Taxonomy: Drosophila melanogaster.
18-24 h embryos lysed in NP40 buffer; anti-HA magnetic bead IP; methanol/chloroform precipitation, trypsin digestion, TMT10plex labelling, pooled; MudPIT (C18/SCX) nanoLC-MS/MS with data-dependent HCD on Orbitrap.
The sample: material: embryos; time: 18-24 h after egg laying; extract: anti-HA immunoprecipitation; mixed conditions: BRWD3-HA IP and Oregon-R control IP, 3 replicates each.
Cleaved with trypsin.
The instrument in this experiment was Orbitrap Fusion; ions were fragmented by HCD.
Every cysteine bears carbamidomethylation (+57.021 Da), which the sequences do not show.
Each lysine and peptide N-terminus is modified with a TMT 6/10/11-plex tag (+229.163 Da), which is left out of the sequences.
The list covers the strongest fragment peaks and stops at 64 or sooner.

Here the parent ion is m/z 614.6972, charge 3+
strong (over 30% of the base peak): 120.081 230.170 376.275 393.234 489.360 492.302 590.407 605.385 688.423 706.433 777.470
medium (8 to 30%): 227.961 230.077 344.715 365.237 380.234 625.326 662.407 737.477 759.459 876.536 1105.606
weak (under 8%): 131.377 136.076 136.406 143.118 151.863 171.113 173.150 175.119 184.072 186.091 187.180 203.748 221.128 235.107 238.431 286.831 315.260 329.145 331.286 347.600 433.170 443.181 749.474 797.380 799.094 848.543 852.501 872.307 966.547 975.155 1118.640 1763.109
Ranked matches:
- YVITAVNDFTIK (prob. 0.99)
Modified residues: only the fixed ones | Matched intensity: 83% | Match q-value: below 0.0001 | Order taken from the database: none
Peak assignments: 376.28 y1, 489.36 y2, 590.41 y3, 737.48 y4, 852.50 y5, 966.55 y6, 393.23 b1, 492.30 b2, 605.39 b3, 706.43 b4, 777.47 b5, 876.54 b6, 1105.61 b8, 1118.64 y8-H2O, 688.42 b4-H2O, 759.46 b5-H2O, 365.24 a1, 749.47 a5, 848.54 a6, 143.12 int. AV-CO, 171.11 int. AV, 230.08 int. ND, 329.15 int. VND, 120.08 F immonium, 136.08 Y immonium, 230.17 tag ion